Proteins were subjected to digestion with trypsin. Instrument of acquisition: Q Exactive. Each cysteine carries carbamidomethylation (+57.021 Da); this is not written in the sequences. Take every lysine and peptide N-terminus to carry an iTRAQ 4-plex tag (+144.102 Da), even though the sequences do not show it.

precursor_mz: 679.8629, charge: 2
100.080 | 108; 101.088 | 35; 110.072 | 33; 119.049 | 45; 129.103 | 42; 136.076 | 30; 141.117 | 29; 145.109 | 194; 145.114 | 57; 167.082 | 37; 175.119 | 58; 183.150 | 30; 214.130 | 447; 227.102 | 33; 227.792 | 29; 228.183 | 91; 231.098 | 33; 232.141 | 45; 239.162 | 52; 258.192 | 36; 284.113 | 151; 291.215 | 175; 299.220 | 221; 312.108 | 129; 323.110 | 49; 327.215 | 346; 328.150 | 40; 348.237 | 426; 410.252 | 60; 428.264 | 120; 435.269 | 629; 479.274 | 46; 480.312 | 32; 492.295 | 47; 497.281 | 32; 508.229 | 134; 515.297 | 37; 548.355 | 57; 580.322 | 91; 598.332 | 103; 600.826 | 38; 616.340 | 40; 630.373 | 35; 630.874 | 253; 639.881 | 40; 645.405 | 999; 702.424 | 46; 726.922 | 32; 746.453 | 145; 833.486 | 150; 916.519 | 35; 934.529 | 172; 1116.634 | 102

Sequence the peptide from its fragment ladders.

The precursor sits at m/z 679.8629 with charge 2+, so the neutral mass is 1357.711 Da.

From a start of water plus a proton (19.018), the y ions read from the C-terminal end:
y1 291.215: +272.197 = K(+144.10)
y2 348.237: +57.022 = G
y3 435.269: +87.032 = S
y4 548.355: +113.086 = L/I
y5 645.405: +97.050 = P
y6 746.453: +101.048 = T
y7 833.486: +87.033 = S
y8 934.529: +101.043 = T
From the end of the y ladder to the whole peptide (MH+): 424.19 = an unassigned stretch

So far the sequence reads {424.19}TSTPLSGK, with masses in place of the unread parts. Each L may be isoleucine.

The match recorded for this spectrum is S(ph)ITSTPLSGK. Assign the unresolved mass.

- (itraq4)-S(ph)I: calculated 424.184, observed 424.19
Calculated mass 1357.710 Da; observed 1357.711 Da.

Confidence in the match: secure
Peak assignments: 291.215 (y1+); 348.237 (y2+); 435.269 (y3+); 548.355 (y4+); 645.405 (y5+); 746.453 (y6+); 833.486 (y7+); 934.529 (y8+); 312.108 (b1+); 916.519 (y8-H2O+); 327.215 (b2-H3PO4+); 428.264 (b3-H3PO4+); 508.229 (b3-H2O+); 515.297 (b4-H3PO4+); 616.340 (b5-H3PO4+); 284.113 (a1+); 630.874 (prec-H3PO4++); 145.109 (cleaved tag)